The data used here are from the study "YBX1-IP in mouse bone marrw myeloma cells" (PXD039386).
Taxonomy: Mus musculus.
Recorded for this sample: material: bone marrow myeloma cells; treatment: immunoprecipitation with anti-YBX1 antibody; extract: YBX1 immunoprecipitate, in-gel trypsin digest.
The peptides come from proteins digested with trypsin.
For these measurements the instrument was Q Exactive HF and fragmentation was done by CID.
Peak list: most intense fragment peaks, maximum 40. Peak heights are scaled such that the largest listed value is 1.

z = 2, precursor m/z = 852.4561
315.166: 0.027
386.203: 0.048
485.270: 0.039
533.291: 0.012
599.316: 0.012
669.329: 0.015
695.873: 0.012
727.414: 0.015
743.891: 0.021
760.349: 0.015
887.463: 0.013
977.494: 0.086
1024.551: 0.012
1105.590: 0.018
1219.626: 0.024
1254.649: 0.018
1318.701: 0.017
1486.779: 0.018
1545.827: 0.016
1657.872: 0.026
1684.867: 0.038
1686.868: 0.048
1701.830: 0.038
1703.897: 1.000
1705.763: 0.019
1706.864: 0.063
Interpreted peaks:
y5	533.291
y9	977.494
y10	1105.590
y11	1219.626
y12	1318.701
y15	1545.827
b3	315.166
b4	386.203
b5	485.270
b6	599.316
b7	727.414
b10	1024.551
b14++	743.891
b12-H2O	1254.649
p	1703.897
Peptide candidates:
  [+57.0215]-TGVAVNKPAEFTVDAK (confidence 70%)
  anything else (confidence 30%)